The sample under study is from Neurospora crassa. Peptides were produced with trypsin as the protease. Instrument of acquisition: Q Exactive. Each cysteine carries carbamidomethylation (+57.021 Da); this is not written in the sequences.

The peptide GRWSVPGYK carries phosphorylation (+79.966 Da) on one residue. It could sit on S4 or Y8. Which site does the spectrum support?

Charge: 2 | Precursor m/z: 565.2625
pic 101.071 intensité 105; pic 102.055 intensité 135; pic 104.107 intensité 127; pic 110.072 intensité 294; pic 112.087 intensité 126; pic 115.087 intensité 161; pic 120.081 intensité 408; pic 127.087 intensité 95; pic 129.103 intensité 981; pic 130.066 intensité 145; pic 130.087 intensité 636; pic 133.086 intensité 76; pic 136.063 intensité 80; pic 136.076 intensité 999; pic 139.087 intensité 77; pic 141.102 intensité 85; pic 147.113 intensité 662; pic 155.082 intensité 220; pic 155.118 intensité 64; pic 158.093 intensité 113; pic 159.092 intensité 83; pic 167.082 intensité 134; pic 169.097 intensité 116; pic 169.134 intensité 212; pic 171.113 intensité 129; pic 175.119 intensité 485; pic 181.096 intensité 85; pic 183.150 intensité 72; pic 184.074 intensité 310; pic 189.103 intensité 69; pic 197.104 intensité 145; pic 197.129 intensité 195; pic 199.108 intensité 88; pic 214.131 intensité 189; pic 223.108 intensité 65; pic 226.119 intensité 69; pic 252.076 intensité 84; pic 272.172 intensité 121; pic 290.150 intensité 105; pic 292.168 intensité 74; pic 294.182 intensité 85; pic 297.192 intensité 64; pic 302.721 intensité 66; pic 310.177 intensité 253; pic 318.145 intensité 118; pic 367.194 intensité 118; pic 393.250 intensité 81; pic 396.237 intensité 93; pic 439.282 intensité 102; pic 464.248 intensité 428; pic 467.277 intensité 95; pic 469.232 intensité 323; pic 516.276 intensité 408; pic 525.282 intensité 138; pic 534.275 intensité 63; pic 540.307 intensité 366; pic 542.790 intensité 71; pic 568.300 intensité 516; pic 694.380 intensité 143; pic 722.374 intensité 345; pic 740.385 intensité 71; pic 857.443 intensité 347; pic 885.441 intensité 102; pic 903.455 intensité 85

The observation of y2 at 310.177, y3 at 367.194 and y4 at 464.248 is consistent with S4 and inconsistent with Y8. The site turns out to be S4: GRWS(+79.97)VPGYK.

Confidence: 99%
Ions assigned: 112.087 (imm R-NH3), 127.087 (int PG-CO), 129.103 (y1-H2O), 130.087 (y1-NH3), 136.076 (imm Y), 147.113 (y1), 155.082 (int PG), 159.092 (imm W), 169.134 (int VP-CO), 197.104 (b2-NH3), 197.129 (int VP), 214.131 (b2), 292.168 (y2-H2O), 310.177 (y2), 318.145 (int PGY), 367.194 (y3), 464.248 (y4), 469.232 (b4-H3PO4), 516.276 (prec-H3PO4++), 568.300 (b5-H3PO4), 722.374 (b7-H3PO4), 885.441 (b8-H3PO4)